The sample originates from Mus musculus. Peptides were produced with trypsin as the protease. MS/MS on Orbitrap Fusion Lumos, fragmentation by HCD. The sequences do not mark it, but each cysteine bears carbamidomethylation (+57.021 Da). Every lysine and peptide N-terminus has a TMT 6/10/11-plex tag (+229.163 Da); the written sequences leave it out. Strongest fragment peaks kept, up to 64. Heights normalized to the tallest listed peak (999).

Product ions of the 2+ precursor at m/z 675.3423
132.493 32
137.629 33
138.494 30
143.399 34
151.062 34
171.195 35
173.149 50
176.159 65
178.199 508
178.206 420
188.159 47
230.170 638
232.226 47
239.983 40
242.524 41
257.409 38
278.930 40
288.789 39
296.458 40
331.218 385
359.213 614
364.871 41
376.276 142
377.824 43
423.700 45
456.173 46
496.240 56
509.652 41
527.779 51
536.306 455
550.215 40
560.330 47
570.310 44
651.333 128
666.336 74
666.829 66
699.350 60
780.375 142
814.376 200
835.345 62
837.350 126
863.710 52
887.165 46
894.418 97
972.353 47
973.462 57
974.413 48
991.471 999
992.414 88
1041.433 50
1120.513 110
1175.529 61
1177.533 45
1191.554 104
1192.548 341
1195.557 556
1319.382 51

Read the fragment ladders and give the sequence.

Taking the precursor at m/z 675.3423 with its charge of 2+, we get a neutral mass of 1348.670 Da.

y series | from C-terminus | start H2O + H+ (19.018):
y1 376.276: +357.258 = K(+229.16)
y2 536.306: +160.030 = C(+57.02)
y3 651.333: +115.027 = D
y4 780.375: +129.042 = E
y5 894.418: +114.043 = N
y6 991.471: +97.053 = P
Last y -> MH+ (whole peptide): 358.21 = E with the terminal +229.16

The b ladder begins at 1.007 (a proton) and is read from the N-terminus:
b1 359.213: +358.206 = E with the terminal +229.16
b3 570.310: +211.097 = a gap that could be N + P
b4 699.350: +129.040 = E
b5 814.376: +115.026 = D
b6 974.413: +160.037 = C(+57.02)
Between the last b ion and the whole peptide (MH+ - H2O): 357.25 = K(+229.16)

Result: EPNEDCK, 1348.670 Da (calculated).

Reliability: 0.99
Fragment assignments: y6+ 991.471; cleaved tag 230.170; b1+ 359.213; y2+ 536.306; a1+ 331.218; b5+ 814.376; y4+ 780.375; y1+ 376.276; y3+ 651.333; y5+ 894.418; parent-H2O++ 666.336; parent-NH3++ 666.829; b4+ 699.350; y6-H2O+ 973.462; y6++ 496.240; b6+ 974.413; int PNED 456.173; b3+ 570.310